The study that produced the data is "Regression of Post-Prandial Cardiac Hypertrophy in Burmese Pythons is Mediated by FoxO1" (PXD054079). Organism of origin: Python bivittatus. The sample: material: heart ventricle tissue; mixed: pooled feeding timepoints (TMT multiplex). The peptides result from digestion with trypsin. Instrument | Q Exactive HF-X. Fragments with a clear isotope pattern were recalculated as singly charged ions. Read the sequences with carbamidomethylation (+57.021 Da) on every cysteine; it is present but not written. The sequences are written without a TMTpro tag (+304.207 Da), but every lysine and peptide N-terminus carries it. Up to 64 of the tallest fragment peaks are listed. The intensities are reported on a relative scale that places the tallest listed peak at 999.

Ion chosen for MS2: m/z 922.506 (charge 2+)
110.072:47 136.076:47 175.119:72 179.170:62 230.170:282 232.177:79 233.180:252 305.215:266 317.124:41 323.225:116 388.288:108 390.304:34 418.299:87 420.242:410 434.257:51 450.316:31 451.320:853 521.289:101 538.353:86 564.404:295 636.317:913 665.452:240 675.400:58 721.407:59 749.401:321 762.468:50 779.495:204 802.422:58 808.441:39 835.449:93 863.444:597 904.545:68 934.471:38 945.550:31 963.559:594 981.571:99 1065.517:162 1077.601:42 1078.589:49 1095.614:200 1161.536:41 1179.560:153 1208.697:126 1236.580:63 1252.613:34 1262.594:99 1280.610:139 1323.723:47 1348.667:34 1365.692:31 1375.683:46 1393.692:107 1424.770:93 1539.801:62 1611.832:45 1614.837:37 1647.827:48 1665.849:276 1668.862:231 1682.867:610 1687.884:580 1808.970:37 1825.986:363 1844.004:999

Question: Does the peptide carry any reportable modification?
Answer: Yes. On the peptide: oxidation on W6.

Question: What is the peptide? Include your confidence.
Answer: DTDINW[Oxidation]NTLK (strong, 90%)

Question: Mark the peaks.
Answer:
mz,ion
1844.004,prec
636.317,b3
451.320,y1
863.444,b5
963.559,y5-H2O
420.242,b1
749.401,b4
564.404,y2
305.215,whole tag
665.452,y3
779.495,y4
1095.614,y6
1065.517,b6
1179.560,b7
1280.610,b8
1208.697,y7
1393.692,b9
521.289,b2
981.571,y5
1262.594,b8-H2O
1424.770,y9
835.449,a5
721.407,a4
762.468,y4-NH3
1078.589,y6-NH3
1323.723,y8
1375.683,b9-H2O
1077.601,y6-H2O
317.124,int. NW[Oxidation]
1252.613,a8
1365.692,a9

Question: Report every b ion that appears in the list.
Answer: b1, b2, b3, b4, b5, b6, b7, b8 and b9.

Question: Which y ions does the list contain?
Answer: y1, y2, y3, y4, y5, y6, y7, y8 and y9.

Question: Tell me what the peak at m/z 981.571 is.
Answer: Ion: y5. m/z: 981.571. Corresponds to the last 5 residues (WNTLK), charge 1+.